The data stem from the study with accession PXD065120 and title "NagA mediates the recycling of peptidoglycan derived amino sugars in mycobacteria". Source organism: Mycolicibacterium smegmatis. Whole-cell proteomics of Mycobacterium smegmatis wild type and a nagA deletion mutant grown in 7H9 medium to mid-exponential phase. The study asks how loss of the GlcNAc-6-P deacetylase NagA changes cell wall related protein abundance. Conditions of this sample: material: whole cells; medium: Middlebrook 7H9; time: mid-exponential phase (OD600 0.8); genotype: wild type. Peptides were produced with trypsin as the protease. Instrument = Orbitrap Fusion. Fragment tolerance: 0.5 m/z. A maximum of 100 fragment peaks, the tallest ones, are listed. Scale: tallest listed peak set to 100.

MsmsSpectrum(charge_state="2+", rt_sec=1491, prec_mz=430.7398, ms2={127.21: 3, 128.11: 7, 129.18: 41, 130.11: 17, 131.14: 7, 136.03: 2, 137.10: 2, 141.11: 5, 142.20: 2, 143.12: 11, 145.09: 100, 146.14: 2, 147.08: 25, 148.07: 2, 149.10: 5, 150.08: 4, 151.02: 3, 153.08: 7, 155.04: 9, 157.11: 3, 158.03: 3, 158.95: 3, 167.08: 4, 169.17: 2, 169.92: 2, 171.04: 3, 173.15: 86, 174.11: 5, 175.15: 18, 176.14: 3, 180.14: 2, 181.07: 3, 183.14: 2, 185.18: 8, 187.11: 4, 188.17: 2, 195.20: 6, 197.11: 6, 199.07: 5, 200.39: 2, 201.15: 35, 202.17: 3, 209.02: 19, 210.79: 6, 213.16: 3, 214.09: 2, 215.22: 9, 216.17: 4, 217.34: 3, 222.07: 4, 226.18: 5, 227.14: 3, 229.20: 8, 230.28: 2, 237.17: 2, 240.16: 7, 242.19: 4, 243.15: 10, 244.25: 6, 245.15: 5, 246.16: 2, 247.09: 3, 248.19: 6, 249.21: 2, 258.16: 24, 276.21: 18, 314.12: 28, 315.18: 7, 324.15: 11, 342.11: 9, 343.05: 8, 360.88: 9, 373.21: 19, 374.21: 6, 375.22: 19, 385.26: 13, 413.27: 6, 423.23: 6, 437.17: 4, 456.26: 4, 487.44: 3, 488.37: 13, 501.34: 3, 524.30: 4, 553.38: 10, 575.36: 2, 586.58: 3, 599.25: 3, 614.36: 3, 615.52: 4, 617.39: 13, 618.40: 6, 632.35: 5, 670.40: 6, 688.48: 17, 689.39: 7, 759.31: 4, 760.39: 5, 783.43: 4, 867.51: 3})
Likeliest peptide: TAAELVEK (confidence 0.99)
Chemical formula: C37H65N9O14; Theoretical neutral mass: 859.4651 Da; Precursor mass error: -0.1 ppm; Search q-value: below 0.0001; Measured neutral mass: 859.465 Da
Ions assigned:
m/z 145.09: a2
m/z 173.15: b2
m/z 129.18: y1-H2O
m/z 147.08: y1
m/z 258.16: y2-H2O
m/z 375.22: y3
m/z 373.21: b4
m/z 276.21: y2
m/z 688.48: y6
m/z 617.39: y5
m/z 488.37: y4
m/z 155.04: b2-H2O
m/z 689.39: y6 isotope
m/z 374.21: b4 isotope
m/z 670.40: y6-H2O
m/z 618.40: y5 isotope
m/z 226.18: b3-H2O